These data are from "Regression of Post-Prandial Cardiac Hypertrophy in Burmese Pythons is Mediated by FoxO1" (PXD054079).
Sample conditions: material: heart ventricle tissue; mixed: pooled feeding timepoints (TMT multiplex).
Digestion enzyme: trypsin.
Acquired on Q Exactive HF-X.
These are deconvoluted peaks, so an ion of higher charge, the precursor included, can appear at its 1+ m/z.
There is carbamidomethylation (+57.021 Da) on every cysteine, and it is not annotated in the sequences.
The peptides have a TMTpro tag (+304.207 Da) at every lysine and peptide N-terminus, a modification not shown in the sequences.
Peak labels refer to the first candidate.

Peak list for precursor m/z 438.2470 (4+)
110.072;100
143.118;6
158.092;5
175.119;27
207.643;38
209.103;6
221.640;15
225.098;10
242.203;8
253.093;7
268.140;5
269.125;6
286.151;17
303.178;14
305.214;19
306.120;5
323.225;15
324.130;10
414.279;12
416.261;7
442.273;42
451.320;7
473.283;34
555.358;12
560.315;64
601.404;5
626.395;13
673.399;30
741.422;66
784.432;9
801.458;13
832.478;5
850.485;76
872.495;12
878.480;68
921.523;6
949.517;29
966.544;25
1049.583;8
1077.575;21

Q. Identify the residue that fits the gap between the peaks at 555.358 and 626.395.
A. Peak-to-peak difference 71.037; matches alanine (A), residue mass 71.037.

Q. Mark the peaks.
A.
175.12	y1
303.18	y2
416.26	y3
473.28	y4
560.32	y5
673.40	y6
801.46	y7
872.50	y8
442.27	b1
221.64	b1++
555.36	b2
626.40	b3
741.42	b4
878.48	b5
949.52	b6
1077.58	b7
158.09	y1-NH3
286.15	y2-NH3
784.43	y7-NH3
414.28	a1
850.49	a5
921.52	a6
1049.58	a7
209.10	internal HA
225.10	internal DH-CO
253.09	internal DH
324.13	internal ADH
110.07	imm(H)
305.21	whole tag

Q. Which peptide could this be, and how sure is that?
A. HLADHAQLSGIQR, 99%

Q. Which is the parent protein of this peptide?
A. 28S ribosomal protein S14, mitochondrial (MRPS14, A0A9F2MWY1), residues 123 to 135.

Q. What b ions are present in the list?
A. b1, b2, b3, b4, b5, b6 and b7.

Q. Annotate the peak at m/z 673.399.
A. That's y6 at m/z 673.399, in other words the last 6 residues (LSGIQR), charge 1+.